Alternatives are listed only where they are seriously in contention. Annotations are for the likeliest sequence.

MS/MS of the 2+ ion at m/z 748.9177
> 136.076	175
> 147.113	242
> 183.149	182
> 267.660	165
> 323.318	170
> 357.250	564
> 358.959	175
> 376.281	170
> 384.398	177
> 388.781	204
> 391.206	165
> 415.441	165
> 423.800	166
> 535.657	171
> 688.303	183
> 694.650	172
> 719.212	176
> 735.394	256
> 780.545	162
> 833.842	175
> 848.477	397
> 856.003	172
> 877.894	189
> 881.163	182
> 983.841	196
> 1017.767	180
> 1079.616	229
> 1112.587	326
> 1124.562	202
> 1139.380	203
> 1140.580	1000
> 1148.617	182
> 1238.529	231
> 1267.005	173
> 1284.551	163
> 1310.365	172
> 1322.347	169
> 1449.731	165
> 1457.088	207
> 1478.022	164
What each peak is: y1 147.113; y3 357.250; b6 735.394; b7 848.477; b9 1140.580; a9 1112.587; immonium Y 136.076
Top hit: RGFVQFIYEPIK [90%]
Elemental formula: C73H109N17O17 | Precursor mass error: +1.4 ppm | Explained intensity: 33% | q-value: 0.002 | Neutral mass: 1495.821 Da

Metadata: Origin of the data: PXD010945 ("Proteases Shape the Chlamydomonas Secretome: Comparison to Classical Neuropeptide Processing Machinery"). The sample material stems from Chlamydomonas reinhardtii. Sample details: material: soluble secretome of mating gametes; extract: SDS-PAGE gel slice, tryptic digest. The peptides result from digestion with trypsin. Instrument = Orbitrap Fusion.